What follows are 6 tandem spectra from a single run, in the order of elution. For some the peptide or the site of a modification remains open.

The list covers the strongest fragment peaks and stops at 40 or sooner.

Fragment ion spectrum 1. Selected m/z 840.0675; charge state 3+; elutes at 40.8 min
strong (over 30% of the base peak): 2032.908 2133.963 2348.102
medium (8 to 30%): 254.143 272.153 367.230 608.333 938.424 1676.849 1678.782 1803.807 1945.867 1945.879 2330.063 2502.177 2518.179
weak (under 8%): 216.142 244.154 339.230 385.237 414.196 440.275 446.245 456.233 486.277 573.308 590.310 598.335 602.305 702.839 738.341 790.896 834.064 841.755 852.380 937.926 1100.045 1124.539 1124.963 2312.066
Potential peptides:
#1 GITITSAATTC[Carbamidomethyl]HWTLEENC[Carbamidomethyl]KPK - high, 90%
Error: -7.4 ppm | Order not shown by the fragments: G1-I2, T3-I4, T9-K22
Ions assigned: 2133.963 -> y18, 2032.908 -> y17, 2348.102 -> y20, 2518.179 -> parent, 1803.807 -> y14, 1945.879 -> y16, 367.230 -> b4-H2O, 2330.063 -> y20-H2O, 937.926 -> y15++, 834.064 -> parent-H2O+++

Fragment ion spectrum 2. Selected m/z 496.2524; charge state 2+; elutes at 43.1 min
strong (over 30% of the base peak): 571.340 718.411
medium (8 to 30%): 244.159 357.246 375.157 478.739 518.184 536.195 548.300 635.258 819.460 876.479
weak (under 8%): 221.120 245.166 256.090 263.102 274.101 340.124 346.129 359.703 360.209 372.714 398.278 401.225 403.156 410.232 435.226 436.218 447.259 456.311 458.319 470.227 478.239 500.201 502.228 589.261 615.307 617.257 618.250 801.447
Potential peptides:
#1 DGTFDVLPK - very high, 99%
Error: -12.1 ppm | Order not shown by the fragments: P8-K9
Ions assigned: 571.340 -> y5, 718.411 -> y6, 819.460 -> y7, 244.159 -> y2, 357.246 -> y3, 518.184 -> b5-H2O, 876.479 -> y8, 536.195 -> b5, 635.258 -> b6, 617.257 -> b6-H2O, 263.102 -> int. FD, 359.703 -> y6++, 401.225 -> y7-H2O++, 256.090 -> b3-H2O, 801.447 -> y7-H2O, 274.101 -> b3, 403.156 -> b4-H2O, 456.311 -> y4, 410.232 -> y7++

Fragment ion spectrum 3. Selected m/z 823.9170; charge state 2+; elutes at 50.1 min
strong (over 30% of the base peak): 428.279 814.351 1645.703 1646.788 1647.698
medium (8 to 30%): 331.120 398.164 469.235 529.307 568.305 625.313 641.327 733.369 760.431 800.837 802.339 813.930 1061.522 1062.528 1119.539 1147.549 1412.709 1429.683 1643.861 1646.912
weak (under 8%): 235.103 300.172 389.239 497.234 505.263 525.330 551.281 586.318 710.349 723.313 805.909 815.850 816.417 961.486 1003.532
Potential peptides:
#1 [Carbamidomethyl]-GLATSVGDEGGFAPALK - very low, 30%
#2 none of these - moderate, 70%
Ions assigned: 428.279 -> y4, 568.305 -> b6-H2O, 760.431 -> y8, 1062.528 -> y11 isotope, 1061.522 -> y11, 469.235 -> b5-H2O, 710.349 -> y15++, 586.318 -> b6

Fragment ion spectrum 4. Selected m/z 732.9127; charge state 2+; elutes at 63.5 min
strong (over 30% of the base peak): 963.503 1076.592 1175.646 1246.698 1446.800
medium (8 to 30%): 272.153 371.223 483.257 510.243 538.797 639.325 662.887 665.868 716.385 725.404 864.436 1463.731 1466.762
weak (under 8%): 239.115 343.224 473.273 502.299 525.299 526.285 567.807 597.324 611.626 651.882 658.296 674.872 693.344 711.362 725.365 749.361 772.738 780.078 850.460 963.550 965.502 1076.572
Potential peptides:
#1 MAGLHPSAVVIVATV - moderate, 80%
#2 none of these - very low, 20%
Ions assigned: 1175.646 -> b12, 963.503 -> b10, 1076.592 -> b11, 1246.698 -> b13, 538.797 -> b11++, 510.243 -> b5, 864.436 -> b9, 371.223 -> y4-H2O

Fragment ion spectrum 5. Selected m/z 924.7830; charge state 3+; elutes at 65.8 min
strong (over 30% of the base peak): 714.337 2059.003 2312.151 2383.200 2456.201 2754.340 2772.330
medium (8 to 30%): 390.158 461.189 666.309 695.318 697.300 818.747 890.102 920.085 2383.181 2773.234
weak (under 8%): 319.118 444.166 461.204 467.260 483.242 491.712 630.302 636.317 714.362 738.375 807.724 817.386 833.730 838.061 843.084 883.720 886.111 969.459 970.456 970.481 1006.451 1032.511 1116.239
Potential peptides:
#1 MTHISTGGGASLEFLEGKELPGVAAAND - low, 60%
#2 none of these - low, 40%
Ions assigned: 2059.003 -> b20, 2772.330 -> parent, 714.337 -> y8, 2312.151 -> b23, 2383.200 -> b24, 695.318 -> b14++, 390.158 -> y4, 444.166 -> y5-NH3, 461.204 -> y5, 467.260 -> int. PGVAAA, 483.242 -> b4

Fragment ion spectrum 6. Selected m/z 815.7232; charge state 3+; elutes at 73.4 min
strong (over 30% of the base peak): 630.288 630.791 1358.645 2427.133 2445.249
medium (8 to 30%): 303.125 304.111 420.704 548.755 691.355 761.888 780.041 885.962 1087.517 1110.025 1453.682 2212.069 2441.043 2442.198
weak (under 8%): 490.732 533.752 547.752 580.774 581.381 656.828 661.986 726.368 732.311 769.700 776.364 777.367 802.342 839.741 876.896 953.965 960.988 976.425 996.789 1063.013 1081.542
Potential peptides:
#1 HTC[Carbamidomethyl]GGTLIASNFVLTAAHC[Carbamidomethyl]ISNT - high, 85%
#2 none of these - very low, 15%
Error: -4.0 ppm | Species: Homo sapiens | Order not shown by the fragments: H1-I8, A9-F12, L14-A16, A17-I20, N22-T23
Ions assigned: 1358.645 -> b13, 630.791 -> b12++ isotope, 630.288 -> b12++, 304.111 -> y3-NH3, 2212.069 -> b21, 420.704 -> b8++, 1087.517 -> y10, 303.125 -> y3-H2O, 1063.013 -> b20++, 547.752 -> b11-H2O++, 490.732 -> b10-H2O++, 802.342 -> y7

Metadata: The protease used was trypsin.